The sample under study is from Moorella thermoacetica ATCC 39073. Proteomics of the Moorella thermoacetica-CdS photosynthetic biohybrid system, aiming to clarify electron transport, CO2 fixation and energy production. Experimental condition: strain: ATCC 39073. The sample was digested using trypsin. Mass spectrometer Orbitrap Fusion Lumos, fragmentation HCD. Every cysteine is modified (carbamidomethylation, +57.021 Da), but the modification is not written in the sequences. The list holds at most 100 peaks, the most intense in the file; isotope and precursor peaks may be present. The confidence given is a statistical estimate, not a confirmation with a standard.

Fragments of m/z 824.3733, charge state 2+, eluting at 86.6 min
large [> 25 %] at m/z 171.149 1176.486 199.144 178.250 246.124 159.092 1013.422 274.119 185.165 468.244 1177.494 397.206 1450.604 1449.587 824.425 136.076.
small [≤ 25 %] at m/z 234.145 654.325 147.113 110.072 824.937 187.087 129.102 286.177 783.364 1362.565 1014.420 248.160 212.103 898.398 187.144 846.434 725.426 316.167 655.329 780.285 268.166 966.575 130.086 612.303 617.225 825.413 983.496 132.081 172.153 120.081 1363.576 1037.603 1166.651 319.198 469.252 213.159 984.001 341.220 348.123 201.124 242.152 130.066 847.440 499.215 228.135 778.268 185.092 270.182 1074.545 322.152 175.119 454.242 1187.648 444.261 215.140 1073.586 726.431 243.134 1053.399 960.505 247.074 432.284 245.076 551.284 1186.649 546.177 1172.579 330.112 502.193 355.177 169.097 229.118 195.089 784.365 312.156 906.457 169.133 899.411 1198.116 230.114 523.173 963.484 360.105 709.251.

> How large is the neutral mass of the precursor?
The value is 1646.732 Da, the product of (m/z − 1.00728) and 2.

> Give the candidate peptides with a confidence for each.
VVSWYDN(deam)EWAYSK
How sure: 99%
Competing matches: nothing close

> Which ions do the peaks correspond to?
a2 at 171.149, y9 at 1176.486, b2 at 199.144, int SW-CO at 246.124, immonium W at 159.092, y8 at 1013.422, int SW at 274.119, y4 at 468.244, y9 isotope at 1177.494, y3 at 397.206, y11 at 1449.587, immonium Y at 136.076, y2 at 234.145, y5 at 654.325, y1 at 147.113, y1-H2O at 129.102, b3 at 286.177, y6 at 783.364, y10 at 1362.565, y8 isotope at 1014.420, y7 at 898.398, y5 isotope at 655.329, b3-H2O at 268.166, y1-NH3 at 130.086, a2 isotope at 172.153, y10 isotope at 1363.576, b4-H2O at 454.242, int N(deam)E at 245.076, int N(deam)EWA at 502.193, y6 isotope at 784.365, int DN(deam)E at 360.105

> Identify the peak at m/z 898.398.
mz=898.398; ion=y7; description=the last 7 residues (NEWAYSK), charge 1+